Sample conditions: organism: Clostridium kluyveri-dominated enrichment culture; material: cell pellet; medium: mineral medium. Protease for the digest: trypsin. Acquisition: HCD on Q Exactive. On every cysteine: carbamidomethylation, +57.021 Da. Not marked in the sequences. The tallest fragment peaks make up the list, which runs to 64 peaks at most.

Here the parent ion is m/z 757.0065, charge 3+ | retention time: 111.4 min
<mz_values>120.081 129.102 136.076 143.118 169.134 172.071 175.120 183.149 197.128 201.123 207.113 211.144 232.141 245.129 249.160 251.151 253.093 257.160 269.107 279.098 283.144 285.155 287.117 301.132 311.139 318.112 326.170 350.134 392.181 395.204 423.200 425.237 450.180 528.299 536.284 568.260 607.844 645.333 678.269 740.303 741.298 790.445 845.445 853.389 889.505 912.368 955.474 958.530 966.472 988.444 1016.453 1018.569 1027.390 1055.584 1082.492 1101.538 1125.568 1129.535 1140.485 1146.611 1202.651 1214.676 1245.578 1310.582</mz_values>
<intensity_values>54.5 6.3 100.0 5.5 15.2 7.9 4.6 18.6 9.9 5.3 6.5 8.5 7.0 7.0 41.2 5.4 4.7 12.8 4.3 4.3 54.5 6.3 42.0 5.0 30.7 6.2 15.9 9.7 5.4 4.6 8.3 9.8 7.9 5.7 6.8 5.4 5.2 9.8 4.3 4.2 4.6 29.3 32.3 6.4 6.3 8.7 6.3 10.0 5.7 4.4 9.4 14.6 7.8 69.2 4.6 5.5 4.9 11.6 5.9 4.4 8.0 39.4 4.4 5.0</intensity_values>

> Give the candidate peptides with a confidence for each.
IYDAMLHDGLIDSFNNYHM
Certainty: near certain
Other possibilities: none in contention

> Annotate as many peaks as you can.
y2+ = 287.117, y3+ = 450.180, y5+ = 678.269, y7+ = 912.368, y8+ = 1027.390, y9+ = 1140.485, y11+ = 1310.582, b3+ = 392.181, b9+ = 1016.453, b10+ = 1129.535, b15++ = 853.389, y2-H2O+ = 269.107, a2+ = 249.160, a10+ = 1101.538, internal DAM = 318.112, internal YDA = 350.134, internal LHDG = 423.200, immonium F = 120.081, immonium Y = 136.076

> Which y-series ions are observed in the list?
y2, y3, y5, y7, y8, y9 and y11.